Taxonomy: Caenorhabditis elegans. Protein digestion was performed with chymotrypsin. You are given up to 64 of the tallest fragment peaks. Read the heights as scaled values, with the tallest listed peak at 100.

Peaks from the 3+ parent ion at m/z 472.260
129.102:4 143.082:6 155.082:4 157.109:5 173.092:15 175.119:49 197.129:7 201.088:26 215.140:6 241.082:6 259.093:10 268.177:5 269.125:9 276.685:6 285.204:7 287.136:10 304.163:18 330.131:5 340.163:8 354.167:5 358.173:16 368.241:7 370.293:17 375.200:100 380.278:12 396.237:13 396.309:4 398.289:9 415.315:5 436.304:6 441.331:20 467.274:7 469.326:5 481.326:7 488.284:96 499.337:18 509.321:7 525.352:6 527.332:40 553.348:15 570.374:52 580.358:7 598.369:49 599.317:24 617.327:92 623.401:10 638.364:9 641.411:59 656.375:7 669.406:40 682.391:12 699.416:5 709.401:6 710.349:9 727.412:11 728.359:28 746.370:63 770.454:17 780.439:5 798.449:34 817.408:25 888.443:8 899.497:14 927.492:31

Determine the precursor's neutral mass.
The neutral mass is 1413.758 Da, from (m/z − 1.00728) × 3.

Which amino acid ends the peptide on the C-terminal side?
R, that is, arginine.

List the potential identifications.
RKIEAAEEIAER - firm, 99%

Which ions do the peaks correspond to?
- int(AA), 143.08
- y1-H2O, 157.11
- int(EA-CO), 173.09
- y1, 175.12
- int(EA), 201.09
- int(EE-H2O), 241.08
- int(EE), 259.09
- b2-NH3, 268.18
- b2, 285.20
- y2-NH3, 287.14
- y2, 304.16
- int(AEE), 330.13
- y3-NH3, 358.17
- a3, 370.29
- y3, 375.20
- b3-H2O, 380.28
- b3, 398.29
- y4, 488.28
- a4, 499.34
- b4-H2O, 509.32
- b4, 527.33
- a5, 570.37
- b5-H2O, 580.36
- b5, 598.37
- y5-H2O, 599.32
- y5, 617.33
- a6, 641.41
- b6, 669.41
- y6-H2O, 728.36
- y6, 746.37
- a7, 770.45
- b7-H2O, 780.44
- b7, 798.45
- y7, 817.41
- y8, 888.44
- a8, 899.50
- b8, 927.49

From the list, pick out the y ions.
y1, y2, y3, y4, y5, y6, y7 and y8.